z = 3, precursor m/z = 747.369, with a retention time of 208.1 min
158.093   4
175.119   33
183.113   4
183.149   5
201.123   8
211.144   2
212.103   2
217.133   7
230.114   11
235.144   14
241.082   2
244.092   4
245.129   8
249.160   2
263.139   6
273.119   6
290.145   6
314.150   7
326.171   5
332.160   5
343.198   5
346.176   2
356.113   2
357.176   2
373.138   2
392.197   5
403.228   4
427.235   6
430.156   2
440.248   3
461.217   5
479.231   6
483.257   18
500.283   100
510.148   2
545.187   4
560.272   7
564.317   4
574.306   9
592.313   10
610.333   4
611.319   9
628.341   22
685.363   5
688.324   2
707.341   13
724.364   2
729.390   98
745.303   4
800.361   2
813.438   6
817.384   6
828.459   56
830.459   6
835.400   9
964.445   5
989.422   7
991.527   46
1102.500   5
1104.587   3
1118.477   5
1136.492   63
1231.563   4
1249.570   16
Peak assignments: 175.12 y1, 290.15 y2, 403.23 y3, 500.28 y4, 628.34 y5, 729.39 y6, 828.46 y7, 991.53 y8, 245.13 b2, 392.20 b3, 479.23 b4, 592.31 b5, 707.34 b6, 835.40 b7, 964.45 b8, 1136.49 b10, 1249.57 b11, 158.09 y1-NH3, 273.12 y2-NH3, 483.26 y4-NH3, 610.33 y5-H2O, 611.32 y5-NH3, 461.22 b4-H2O, 574.31 b5-H2O, 817.38 b7-H2O, 1118.48 b10-H2O, 1231.56 b11-H2O, 217.13 a2, 564.32 a5, 183.11 SI-H2O internal, 183.15 PL-CO internal, 201.12 SI internal, 211.14 PL internal, 212.10 TQ-H2O internal, 230.11 TQ internal, 235.14 YV-CO internal, 244.09 DQ internal, 263.14 YV internal, 314.15 PFS-H2O internal, 326.17 PLD internal, 332.16 PFS internal, 357.18 IDQ internal, 373.14 DQE internal, 430.16 DQEG internal, 440.25 TQPL internal, 560.27 PFSID internal
Top hit: FPFSIDQEGDIYVTQPLDR
How sure: 98%
Modifications: none
Calculated monoisotopic mass: 2239.0797 Da
Share of listed intensity explained: 91%
Bonds covered: 16 of 18
Neutral mass: 2239.085 Da
Order not fixed by the main ion series: F1-P2, G9-D10

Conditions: The analysed material came from Homo sapiens. Recorded for this sample: material: colon mucosa biopsy (sigmoid); clinical group: ulcerative colitis (non-inflamed tissue); method: nanoLC C18, Q Exactive Plus, positive DDA, label-free. The protease used was trypsin. Ions fragmented via HCD.